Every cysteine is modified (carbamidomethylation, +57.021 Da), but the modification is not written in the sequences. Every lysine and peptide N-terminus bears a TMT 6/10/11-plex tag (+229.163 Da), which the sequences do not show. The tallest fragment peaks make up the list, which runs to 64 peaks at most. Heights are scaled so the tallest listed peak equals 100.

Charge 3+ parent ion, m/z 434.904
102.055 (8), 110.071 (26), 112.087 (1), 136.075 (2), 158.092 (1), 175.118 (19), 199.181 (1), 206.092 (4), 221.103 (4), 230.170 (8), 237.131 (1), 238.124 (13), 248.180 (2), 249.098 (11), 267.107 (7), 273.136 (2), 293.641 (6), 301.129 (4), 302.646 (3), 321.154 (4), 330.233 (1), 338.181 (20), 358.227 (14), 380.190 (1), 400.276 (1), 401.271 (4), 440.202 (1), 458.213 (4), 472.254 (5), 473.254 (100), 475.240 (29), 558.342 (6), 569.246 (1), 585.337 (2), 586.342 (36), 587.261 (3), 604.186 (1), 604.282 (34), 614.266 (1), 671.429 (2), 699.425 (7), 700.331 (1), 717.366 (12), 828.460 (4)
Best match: QDLLEHYR (near certain, 99%)
Modifications: only the fixed ones
Cleavages seen: 7 of 7
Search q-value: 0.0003
Measured neutral mass: 1301.690 Da
Order not shown by the fragments: none
Peak identities: imm(E) at 102.055 | imm(H) at 110.071 | imm(R-NH3) at 112.087 | imm(Y) at 136.075 | y1-NH3 at 158.092 | y1 at 175.118 | whole tag at 230.170 | y3(2+) at 238.124 | internal EH-H2O at 249.098 | internal EH at 267.107 | internal HY-CO at 273.136 | y4-H2O(2+) at 293.641 | internal HY at 301.129 | y4(2+) at 302.646 | y2-NH3 at 321.154 | a1 at 330.233 | y2 at 338.181 | b1 at 358.227 | internal LEH at 380.190 | y3-NH3 at 458.213 | b2 at 473.254 | y3 at 475.240 | a3 at 558.342 | b3 at 586.342 | y4-NH3 at 587.261 | y4 at 604.282 | a4 at 671.429 | b4 at 699.425 | y5 at 717.366 | b5 at 828.460

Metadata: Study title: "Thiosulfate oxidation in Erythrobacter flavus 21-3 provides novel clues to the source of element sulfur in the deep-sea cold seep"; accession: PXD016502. Sample species: Qipengyuania flava. Experimental condition: strain: 21-3; genome: CP032228; material: cells; genotype: wild type; medium: 2216E marine broth in artificial seawater. The proteins underwent trypsin digestion. Spectra from Q Exactive Plus, fragmentation method HCD.